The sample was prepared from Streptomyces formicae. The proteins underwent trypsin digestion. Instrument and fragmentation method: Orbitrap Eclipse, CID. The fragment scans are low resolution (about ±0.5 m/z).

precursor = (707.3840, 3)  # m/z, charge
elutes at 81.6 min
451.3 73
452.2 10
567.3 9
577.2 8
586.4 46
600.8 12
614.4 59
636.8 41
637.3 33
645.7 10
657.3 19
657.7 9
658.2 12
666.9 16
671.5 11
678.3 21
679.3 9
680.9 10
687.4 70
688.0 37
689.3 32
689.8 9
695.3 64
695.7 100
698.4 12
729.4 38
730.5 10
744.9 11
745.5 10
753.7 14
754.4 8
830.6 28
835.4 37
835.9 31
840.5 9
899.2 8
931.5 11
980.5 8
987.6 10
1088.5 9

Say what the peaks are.
ion	m/z
y1	451.3
y1+i	452.2
y7(2+)	567.3
b8-H2O(2+)	586.4
y2	614.4
b9-H2O(2+)	636.8
b9(2+)	645.7
b10-H2O(2+)	687.4
y3	729.4
y3+i	730.5
b11-H2O(2+)	744.9
b11(2+)	753.7
y4	830.6
b12(2+)	835.4
b5	840.5
y5	931.5
b6	987.6
b7	1088.5

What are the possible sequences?
[TMTpro]-ALTSYFTTTTDYK[TMTpro] (prob. 0.99)

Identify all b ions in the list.
b5, b6, b7, b9, b11 and b12.

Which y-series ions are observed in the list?
y1, y2, y3, y4, y5 and y7.